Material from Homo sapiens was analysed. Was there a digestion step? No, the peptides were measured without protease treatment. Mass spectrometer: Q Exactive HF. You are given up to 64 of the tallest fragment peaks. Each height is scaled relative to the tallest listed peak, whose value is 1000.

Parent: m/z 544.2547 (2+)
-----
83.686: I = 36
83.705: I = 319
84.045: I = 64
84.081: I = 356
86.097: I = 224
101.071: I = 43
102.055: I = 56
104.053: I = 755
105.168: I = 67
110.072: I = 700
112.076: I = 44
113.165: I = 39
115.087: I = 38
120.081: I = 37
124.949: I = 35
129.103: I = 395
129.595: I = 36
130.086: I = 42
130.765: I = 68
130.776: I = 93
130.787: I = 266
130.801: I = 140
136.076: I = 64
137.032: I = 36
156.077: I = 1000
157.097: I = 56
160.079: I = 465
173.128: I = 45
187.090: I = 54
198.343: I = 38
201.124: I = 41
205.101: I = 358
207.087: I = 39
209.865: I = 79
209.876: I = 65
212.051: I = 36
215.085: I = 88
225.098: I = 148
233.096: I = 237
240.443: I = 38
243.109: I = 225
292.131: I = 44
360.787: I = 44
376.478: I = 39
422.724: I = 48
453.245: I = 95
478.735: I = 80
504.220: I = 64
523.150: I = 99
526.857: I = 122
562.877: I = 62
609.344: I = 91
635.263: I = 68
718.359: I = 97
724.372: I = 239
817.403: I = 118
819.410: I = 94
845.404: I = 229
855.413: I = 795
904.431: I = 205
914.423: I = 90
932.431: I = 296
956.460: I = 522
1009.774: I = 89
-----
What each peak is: 156.077 (y1 +H), 243.109 (y2 +S), 453.245 (y4 +PL), 609.344 (y5 +R), 724.372 (y6 +D), 855.413 (y7 +M), 956.460 (y8 +T), 478.735 (y8++), 233.096 (b2 +MT), 635.263 (b5 +MDR), 845.404 (b7 +PL), 932.431 (b8 +S), 225.098 (y2-H2O), 215.085 (b2-H2O), 914.423 (b8-H2O), 205.101 (a2), 817.403 (a7), 904.431 (a8), 173.128 (LS-CO internal), 201.124 (LS internal), 504.220 (TMDR internal), 86.097 (Imm-L/I), 104.053 (Imm-M), 110.072 (Imm-H)
Rank 1: MTMDRPLSH
Match confidence: 99%
PTMs: none
Error: -0.2 ppm
Cleavages seen: 7 of 8
Source protein: Insulin receptor substrate 2 (IRS2, Q9Y4H2)
Location: 543-551
Precursor neutral mass: 1086.495 Da